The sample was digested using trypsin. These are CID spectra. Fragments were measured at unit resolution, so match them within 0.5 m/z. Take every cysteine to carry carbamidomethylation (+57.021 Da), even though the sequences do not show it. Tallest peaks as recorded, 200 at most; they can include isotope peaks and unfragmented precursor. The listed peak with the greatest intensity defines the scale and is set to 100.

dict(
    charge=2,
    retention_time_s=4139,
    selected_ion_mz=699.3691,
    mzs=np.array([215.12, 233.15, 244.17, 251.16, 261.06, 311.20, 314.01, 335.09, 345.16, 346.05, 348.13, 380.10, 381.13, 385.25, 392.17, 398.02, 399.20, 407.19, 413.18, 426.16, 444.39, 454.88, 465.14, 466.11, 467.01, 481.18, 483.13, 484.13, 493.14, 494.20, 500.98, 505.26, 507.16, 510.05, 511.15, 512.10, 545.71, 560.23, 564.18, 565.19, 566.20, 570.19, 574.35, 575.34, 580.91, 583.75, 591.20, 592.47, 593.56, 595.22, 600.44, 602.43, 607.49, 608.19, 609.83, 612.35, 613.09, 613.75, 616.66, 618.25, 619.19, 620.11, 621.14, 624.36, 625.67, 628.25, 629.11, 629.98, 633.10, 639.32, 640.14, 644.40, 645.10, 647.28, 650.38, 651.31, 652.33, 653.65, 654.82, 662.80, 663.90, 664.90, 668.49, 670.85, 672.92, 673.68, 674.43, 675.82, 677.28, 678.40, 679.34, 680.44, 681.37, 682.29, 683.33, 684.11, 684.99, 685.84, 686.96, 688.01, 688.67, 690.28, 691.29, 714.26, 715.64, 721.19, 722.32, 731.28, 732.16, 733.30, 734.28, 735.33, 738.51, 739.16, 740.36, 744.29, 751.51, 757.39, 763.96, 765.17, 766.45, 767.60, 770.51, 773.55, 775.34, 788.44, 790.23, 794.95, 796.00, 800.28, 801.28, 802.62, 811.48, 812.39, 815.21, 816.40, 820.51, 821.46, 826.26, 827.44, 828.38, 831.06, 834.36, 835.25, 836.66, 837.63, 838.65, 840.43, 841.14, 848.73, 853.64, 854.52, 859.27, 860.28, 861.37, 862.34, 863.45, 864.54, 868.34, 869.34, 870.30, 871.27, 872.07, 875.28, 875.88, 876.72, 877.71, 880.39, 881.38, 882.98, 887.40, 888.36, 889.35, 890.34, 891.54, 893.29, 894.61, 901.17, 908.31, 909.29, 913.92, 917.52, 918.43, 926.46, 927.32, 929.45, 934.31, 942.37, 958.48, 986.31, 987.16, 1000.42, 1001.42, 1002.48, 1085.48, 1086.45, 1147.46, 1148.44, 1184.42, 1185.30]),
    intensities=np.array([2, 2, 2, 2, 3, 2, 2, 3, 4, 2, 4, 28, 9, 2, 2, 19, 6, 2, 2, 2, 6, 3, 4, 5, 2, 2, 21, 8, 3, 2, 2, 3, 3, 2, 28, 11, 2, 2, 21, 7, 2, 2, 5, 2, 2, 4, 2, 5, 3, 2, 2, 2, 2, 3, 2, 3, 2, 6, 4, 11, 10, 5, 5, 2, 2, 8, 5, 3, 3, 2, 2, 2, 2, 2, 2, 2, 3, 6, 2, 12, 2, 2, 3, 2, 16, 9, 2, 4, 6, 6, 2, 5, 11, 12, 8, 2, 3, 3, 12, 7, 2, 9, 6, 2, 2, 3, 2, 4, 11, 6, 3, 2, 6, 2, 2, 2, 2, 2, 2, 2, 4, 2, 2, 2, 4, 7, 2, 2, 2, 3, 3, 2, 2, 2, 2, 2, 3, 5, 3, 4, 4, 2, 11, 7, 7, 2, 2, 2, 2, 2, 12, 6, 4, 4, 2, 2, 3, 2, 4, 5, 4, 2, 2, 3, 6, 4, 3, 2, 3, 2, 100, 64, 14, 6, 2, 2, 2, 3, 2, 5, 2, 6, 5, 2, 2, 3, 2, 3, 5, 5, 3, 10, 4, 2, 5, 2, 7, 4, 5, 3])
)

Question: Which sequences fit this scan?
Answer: YSFLPLIGDGSTK - 0.99

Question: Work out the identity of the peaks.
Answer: y3 at 335.09, b3-H2O at 380.10, b3-H2O+i at 381.13, b3 at 398.02, b3+i at 399.20, a4 at 483.13, b4-H2O at 493.14, y5 at 507.16, b4 at 511.15, b4+i at 512.10, y6 at 564.18, y6+i at 565.19, b5 at 608.19, y12(2+) at 618.25, y7 at 677.28, p-H2O(2+) at 690.28, b7-H2O at 816.40, b7 at 834.36, b7+i at 835.25, y9-H2O at 869.34, y9 at 887.40, y9+i at 888.36, y10 at 1000.42, y10+i at 1001.42

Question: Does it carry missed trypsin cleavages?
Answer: No.